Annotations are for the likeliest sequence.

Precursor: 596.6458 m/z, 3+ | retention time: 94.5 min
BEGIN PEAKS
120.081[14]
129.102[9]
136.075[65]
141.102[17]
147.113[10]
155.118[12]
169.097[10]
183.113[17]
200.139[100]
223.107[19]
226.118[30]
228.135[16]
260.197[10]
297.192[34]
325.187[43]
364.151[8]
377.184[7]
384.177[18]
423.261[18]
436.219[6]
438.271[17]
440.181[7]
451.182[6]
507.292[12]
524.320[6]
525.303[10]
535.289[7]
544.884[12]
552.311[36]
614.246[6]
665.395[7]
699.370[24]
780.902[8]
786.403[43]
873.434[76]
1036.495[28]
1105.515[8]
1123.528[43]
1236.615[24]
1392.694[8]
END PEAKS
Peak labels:
| m/z | ion |
|---|---|
| 147.113 | y1 +K |
| 260.197 | y2 +L |
| 423.261 | y3 +Y |
| 699.370 | y5 +FE |
| 786.403 | y6 +S |
| 873.434 | y7 +S |
| 1036.495 | y8 +Y |
| 1123.528 | y9 +S |
| 1392.694 | y12 +GVL |
| 780.902 | y14^2+ +PA |
| 228.135 | b2 +NL |
| 325.187 | b3 +P |
| 552.311 | b6 +AGV |
| 665.395 | b7 +L |
| 1236.615 | b12 |
| 129.102 | y1-H2O |
| 1105.515 | y9-H2O |
| 436.219 | b5-NH3 |
| 535.289 | b6-NH3 |
| 200.139 | a2 |
| 297.192 | a3 |
| 524.320 | a6 |
| 141.102 | int(PA-CO) |
| 169.097 | int(PA) |
| 226.118 | int(PAG) |
| 364.151 | int(SFE) |
| 438.271 | int(PAGVL) |
| 440.181 | int(FEY) |
| 451.182 | int(SSFE) |
| 525.303 | int(PAGVLS) |
| 120.081 | immonium F |
| 136.075 | immonium Y |
Peptide: NLPAGVLSYSSFEYLK
Reliability: high, 99%
Monoisotopic mass: 1786.9142 Da; Precursor error: +0.8 ppm; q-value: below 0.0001; Precursor neutral mass: 1786.916 Da; Order not fixed by the main ion series: N1-L2, G5-V6

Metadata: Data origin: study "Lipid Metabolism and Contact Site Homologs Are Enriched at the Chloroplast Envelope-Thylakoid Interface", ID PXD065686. Sample species: Lathyrus oleraceus. Sample details: material: chloroplast membrane fraction; extract: sucrose gradient membrane fraction, in-gel tryptic digest. For digestion, trypsin was used. Instrument of acquisition: Orbitrap Eclipse.